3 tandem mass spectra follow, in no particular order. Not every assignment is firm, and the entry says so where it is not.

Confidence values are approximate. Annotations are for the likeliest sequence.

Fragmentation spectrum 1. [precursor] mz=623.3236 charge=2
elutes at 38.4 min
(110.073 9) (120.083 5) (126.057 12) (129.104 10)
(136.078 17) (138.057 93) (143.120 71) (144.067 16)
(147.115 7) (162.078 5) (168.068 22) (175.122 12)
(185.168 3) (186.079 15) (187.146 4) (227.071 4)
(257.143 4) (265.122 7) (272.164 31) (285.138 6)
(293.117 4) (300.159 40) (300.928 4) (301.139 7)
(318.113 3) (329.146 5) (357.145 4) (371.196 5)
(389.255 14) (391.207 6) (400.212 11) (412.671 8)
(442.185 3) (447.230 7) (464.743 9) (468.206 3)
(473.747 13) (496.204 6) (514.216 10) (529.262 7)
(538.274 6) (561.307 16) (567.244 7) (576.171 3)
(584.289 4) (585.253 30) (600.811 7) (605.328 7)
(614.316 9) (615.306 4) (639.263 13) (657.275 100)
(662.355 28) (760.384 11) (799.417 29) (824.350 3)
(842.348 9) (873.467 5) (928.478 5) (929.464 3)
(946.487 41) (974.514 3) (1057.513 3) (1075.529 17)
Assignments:
175.122	y1
389.255	y3
561.307	y5
662.355	y6
799.417	y7
400.212	y7^2+
946.487	y8
473.747	y8^2+
1075.529	y9
538.274	y9^2+
300.159	b2
447.230	b3
584.289	b4
391.207	y7-H2O^2+
928.478	y8-H2O
929.464	y8-NH3
464.743	y8-H2O^2+
1057.513	y9-H2O
529.262	y9-H2O^2+
143.120	a1
272.164	a2
614.316	precursor-H2O^2+
257.143	internal FH-CO
285.138	internal FH
110.073	immonium H
120.083	immonium F
Top candidate: (+57.02)-IEFHTGDTLR
Confidence in the match: moderate, 80%
Other contenders: another sequence or form (very weak, 20%)

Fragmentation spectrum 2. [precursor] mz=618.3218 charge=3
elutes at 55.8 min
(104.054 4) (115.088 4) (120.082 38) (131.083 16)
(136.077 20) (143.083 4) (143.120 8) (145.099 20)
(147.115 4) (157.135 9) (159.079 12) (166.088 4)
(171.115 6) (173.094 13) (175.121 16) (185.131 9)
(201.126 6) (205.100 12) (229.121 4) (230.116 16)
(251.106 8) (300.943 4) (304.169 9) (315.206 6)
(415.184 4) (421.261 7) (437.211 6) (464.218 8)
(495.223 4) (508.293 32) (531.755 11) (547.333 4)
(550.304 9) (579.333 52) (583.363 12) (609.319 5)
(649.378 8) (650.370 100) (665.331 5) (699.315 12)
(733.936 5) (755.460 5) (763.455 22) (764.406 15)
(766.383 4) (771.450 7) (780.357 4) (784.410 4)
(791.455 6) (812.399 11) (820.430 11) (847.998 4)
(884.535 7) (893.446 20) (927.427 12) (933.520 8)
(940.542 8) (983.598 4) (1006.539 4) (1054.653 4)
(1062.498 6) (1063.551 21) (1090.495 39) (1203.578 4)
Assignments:
175.121	y1
421.261	y3
508.293	y4
579.333	y5
650.370	y6
763.455	y7
205.100	b2
699.315	b6
812.399	b7
927.427	b8
464.218	b8^2+
1090.495	b9
1203.578	b10
784.410	a7
1062.498	a9
115.088	internal AA-CO
131.083	internal AS-CO
143.083	internal AA
143.120	internal GL-CO
157.135	internal IA-CO
159.079	internal AS
171.115	internal GL
185.131	internal IA
201.126	internal LD-CO
229.121	internal LD
230.116	internal AAS
495.223	internal LDHE
120.082	immonium F
136.077	immonium Y
Top candidate: FGLDHEIN(+0.98)YIAASFVR
Confidence in the match: very strong, 99%
Other contenders: n/a

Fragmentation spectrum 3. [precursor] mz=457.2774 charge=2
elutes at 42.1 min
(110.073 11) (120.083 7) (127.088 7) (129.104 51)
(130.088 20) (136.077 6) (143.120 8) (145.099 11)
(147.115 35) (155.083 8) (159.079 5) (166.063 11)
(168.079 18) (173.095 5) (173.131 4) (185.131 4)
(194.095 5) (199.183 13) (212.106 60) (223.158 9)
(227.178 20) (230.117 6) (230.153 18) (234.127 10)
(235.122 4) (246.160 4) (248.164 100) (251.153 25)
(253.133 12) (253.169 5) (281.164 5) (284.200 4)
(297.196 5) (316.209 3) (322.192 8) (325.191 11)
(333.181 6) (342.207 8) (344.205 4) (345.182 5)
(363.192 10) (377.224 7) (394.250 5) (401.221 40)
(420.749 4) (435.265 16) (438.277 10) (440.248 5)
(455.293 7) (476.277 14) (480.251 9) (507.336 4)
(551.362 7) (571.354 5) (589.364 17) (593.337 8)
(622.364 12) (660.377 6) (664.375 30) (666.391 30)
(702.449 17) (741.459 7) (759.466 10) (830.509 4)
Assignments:
147.115	y1
248.164	y2
363.192	y3
476.277	y4
589.364	y5
702.449	y6
759.466	y7
830.509	y8
155.083	b2
212.106	b3
325.191	b4
438.277	b5
551.362	b6
666.391	b7
129.104	y1-H2O
130.088	y1-NH3
230.153	y2-H2O
345.182	y3-H2O
571.354	y5-H2O
741.459	y7-H2O
194.095	b3-H2O
127.088	a2
297.196	a4
199.183	internal IL-CO
227.178	internal IL
284.200	internal GIL
342.207	internal LLD
455.293	internal ILLD
Top candidate: T(-18.01)AGILLDTK
Confidence in the match: strong, 90%
Other contenders: n/a

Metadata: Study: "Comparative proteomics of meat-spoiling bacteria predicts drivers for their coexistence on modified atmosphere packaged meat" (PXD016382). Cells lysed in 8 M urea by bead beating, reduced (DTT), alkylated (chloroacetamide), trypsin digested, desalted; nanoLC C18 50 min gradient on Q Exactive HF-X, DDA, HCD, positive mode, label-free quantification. Protein digestion was performed with trypsin. The spectra come from Q Exactive HF-X, and fragmentation was by HCD.